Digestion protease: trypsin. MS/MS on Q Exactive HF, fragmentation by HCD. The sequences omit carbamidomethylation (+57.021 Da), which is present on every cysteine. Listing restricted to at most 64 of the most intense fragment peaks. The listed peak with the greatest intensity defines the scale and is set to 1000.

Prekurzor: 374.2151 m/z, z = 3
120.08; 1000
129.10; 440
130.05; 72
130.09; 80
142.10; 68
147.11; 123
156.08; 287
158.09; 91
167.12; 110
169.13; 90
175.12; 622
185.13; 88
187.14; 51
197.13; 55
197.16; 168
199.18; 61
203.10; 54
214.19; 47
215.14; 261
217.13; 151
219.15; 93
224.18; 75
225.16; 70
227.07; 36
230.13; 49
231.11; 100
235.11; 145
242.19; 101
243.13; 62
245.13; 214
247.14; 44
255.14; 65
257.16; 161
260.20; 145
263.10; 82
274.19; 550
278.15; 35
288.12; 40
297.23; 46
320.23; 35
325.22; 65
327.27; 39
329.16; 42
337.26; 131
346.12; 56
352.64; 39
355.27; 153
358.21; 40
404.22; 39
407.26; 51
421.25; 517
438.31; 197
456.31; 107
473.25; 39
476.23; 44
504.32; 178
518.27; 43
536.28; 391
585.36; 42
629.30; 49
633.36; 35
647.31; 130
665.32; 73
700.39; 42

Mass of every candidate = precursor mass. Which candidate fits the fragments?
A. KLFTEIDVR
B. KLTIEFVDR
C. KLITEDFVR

C: KLITEDFVR. Matches (b and y ions) = 3 for A, 6 for B and 10 for C.

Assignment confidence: firm
Matched peaks: 120.08 is F immonium, 158.09 is y1-NH3, 169.13 is b3-H2O++, 175.12 is y1, 187.14 is IT-CO internal, 197.13 is IT-H2O internal, 214.19 is a2, 215.14 is IT internal, 219.15 is FV-CO internal, 224.18 is b2-H2O, 225.16 is b2-NH3, 235.11 is DF-CO internal, 242.19 is b2, 247.14 is FV internal, 257.16 is y2-NH3, 263.10 is DF internal, 274.19 is y2, 327.27 is a3, 337.26 is b3-H2O, 346.12 is TED internal, 355.27 is b3, 404.22 is y3-NH3, 421.25 is y3, 438.31 is b4-H2O, 456.31 is b4, 518.27 is y4-H2O, 536.28 is y4, 585.36 is b5, 647.31 is y5-H2O, 665.32 is y5, 700.39 is b6